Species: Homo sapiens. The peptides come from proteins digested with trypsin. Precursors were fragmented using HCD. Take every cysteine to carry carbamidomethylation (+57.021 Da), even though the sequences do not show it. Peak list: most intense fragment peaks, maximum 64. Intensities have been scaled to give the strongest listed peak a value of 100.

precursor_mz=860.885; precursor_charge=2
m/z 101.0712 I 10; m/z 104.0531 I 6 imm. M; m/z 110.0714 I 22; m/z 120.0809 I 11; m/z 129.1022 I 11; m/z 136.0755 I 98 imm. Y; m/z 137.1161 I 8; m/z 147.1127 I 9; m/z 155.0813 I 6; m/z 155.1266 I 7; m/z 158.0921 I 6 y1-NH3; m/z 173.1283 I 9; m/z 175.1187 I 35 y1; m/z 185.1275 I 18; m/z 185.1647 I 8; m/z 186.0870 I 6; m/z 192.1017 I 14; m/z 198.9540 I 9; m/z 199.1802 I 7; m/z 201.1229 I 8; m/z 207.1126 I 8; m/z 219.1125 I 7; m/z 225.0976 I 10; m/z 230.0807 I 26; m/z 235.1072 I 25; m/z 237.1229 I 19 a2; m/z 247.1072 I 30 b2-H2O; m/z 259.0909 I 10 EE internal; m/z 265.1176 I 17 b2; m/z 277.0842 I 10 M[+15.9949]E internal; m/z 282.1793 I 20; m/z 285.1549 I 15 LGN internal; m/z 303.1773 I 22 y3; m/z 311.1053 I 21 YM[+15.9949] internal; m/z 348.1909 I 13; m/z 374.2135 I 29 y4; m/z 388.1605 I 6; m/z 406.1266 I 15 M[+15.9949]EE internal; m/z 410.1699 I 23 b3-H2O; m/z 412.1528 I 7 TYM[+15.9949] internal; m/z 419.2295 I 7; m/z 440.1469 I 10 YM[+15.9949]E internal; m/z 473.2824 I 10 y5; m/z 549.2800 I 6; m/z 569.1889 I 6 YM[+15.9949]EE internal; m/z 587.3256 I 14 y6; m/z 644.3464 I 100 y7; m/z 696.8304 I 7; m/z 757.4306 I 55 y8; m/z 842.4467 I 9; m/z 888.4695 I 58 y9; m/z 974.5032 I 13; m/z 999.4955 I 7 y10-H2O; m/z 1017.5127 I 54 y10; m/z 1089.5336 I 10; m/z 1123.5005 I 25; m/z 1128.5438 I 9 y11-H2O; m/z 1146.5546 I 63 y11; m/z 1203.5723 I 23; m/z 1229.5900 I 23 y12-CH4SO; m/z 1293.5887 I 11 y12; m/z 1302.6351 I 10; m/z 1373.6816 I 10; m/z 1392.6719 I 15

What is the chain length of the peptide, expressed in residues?
Number of residues: 15.

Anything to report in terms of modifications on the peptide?
Yes. On the peptide: oxidation on M4.

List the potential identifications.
{"YTYM[+15.9949]EEMLGNVAGAR": 0.99}

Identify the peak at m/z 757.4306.
m/z: 757.4306 | Ion: y8 | Description: the last 8 residues (LGNVAGAR), charge 1+

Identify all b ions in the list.
b2.

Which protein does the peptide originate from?
Crooked neck-like protein 1 (CRNKL1, Q9BZJ0), residues 316 to 330.